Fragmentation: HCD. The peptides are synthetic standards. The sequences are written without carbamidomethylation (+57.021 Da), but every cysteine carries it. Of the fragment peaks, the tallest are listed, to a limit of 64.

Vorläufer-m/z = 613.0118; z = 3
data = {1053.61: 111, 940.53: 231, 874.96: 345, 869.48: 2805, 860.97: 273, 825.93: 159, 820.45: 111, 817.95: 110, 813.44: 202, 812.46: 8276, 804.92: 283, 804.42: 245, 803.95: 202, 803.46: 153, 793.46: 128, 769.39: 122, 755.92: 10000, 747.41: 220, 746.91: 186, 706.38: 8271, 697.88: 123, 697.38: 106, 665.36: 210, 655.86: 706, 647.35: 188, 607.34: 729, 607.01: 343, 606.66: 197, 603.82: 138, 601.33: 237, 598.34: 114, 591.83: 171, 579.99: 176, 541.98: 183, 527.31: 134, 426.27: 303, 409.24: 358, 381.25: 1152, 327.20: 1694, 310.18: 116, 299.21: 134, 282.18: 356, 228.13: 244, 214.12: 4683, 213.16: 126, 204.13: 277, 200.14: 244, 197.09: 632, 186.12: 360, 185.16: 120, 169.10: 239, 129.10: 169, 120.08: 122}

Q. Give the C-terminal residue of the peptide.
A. K (lysine).

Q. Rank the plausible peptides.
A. VNIVTQEIFKTNFVGK
Probability correct: 0.99

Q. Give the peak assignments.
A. y2+ at 204.13, y6+ at 665.36, y7+ at 793.46, y8+ at 940.53, y9+ at 1053.61, y10++ at 591.83, y11++ at 655.86, y12++ at 706.38, y13++ at 755.92, y14++ at 812.46, y14+++ at 541.98, y15++ at 869.48, y15+++ at 579.99, b2+ at 214.12, b3+ at 327.20, b4+ at 426.27, y1-H2O+ at 129.10, y6-H2O+ at 647.35, y12-H2O++ at 697.38, y12-NH3++ at 697.88, y13-H2O++ at 746.91, y13-NH3++ at 747.41, y14-H2O++ at 803.46, y14-NH3++ at 803.95, y15-NH3++ at 860.97, b2-NH3+ at 197.09, b3-NH3+ at 310.18, b4-NH3+ at 409.24, a2+ at 186.12, a3+ at 299.21, prec-H2O+++ at 607.01, prec-NH3+++ at 607.34, int IV-CO at 185.16, int NI-CO at 200.14, int IV at 213.16, int NI at 228.13, imm F at 120.08